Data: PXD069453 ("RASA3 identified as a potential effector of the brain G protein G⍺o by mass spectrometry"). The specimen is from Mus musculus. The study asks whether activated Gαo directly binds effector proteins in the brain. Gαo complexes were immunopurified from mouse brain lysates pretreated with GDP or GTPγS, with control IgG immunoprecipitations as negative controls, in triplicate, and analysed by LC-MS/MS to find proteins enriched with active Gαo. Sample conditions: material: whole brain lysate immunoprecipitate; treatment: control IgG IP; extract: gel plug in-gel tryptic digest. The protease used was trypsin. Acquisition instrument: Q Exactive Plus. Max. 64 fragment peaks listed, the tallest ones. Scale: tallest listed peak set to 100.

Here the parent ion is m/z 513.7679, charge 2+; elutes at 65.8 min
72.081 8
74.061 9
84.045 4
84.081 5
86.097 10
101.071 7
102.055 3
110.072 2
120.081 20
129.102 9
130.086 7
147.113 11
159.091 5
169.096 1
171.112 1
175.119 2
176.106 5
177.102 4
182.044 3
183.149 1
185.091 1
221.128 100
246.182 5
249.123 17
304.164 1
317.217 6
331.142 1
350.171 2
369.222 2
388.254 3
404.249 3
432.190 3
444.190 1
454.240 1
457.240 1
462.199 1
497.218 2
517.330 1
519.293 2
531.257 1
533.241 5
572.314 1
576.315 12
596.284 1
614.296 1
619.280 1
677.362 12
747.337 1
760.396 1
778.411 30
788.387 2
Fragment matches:
m/z 72.08: imm V
m/z 74.06: a1
m/z 84.08: imm K-NH3
m/z 120.08: imm F
m/z 129.10: y1-H2O
m/z 130.09: y1-NH3
m/z 147.11: y1
m/z 171.11: internal AV
m/z 221.13: a2
m/z 246.18: y2
m/z 249.12: b2
m/z 317.22: y3
m/z 331.14: internal GMAA
m/z 350.17: b3
m/z 388.25: y4
m/z 454.24: y9-H2O^2
m/z 519.29: y5
m/z 576.32: y6
m/z 677.36: y7
m/z 760.40: y8-H2O
m/z 778.41: y8
Peptide: TFTTGMAAVK, probability 0.99
Modified residues: none
Theoretical neutral mass: 1025.5216 Da
Mass error: -0.3 ppm
Matched intensity: 77%
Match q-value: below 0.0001
Source protein: Unconventional myosin-XVIIIa (Myo18a, Q9JMH9)
Location: 1004-1013
Species: Mus musculus
Observed mass: 1025.521 Da